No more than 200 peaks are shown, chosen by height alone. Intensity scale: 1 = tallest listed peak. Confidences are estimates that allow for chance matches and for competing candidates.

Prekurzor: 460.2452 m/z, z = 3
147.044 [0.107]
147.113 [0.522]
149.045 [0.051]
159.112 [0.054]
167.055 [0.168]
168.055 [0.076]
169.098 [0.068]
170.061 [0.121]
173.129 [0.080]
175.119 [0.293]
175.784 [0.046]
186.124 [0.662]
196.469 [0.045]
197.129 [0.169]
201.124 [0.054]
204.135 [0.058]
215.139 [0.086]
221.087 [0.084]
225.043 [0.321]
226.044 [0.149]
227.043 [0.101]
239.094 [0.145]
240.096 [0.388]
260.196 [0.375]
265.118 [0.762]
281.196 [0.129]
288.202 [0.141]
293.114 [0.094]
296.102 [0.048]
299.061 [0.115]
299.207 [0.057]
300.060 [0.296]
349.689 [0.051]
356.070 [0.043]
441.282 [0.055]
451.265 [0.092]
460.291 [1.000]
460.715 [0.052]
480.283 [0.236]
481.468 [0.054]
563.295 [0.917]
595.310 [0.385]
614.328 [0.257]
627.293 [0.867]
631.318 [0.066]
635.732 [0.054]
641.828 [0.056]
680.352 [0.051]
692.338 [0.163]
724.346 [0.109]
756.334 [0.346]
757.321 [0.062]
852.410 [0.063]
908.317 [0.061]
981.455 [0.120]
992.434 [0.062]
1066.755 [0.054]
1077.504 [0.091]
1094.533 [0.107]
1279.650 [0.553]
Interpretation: VGKLEQEN(deam)GYLK
P(correct): 99%
Chemical formula: C61H99N15O21; Calculated monoisotopic mass: 1377.7140 Da; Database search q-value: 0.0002; From protein: AMPK1_CBM domain-containing protein (CELE_F46H5.7, H2L049); Residues: 336-347; Protein's organism: Caenorhabditis elegans; Precursor neutral mass: 1377.714 Da
Peaks accounted for: y11 at 1279.650, y1 at 147.113, y5 at 595.310, y2 at 260.196, y4 at 480.283, y8 at 981.455, y6 at 724.346, y9 at 1094.533, y9-NH3 at 1077.504, y11-H2O 2+ at 631.318, y7 at 852.410, int. GKL at 299.207

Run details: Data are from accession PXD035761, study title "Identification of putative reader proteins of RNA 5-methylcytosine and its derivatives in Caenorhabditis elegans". Sample origin: Caenorhabditis elegans. Sample details: material: whole worm lysate, RNA bait pulldown; time: gravid adult; medium: NGM plates with E. coli HB101. The peptides result from digestion with trypsin. Instrument: Q Exactive. The software merged each recognised isotope cluster into one peak at charge 1.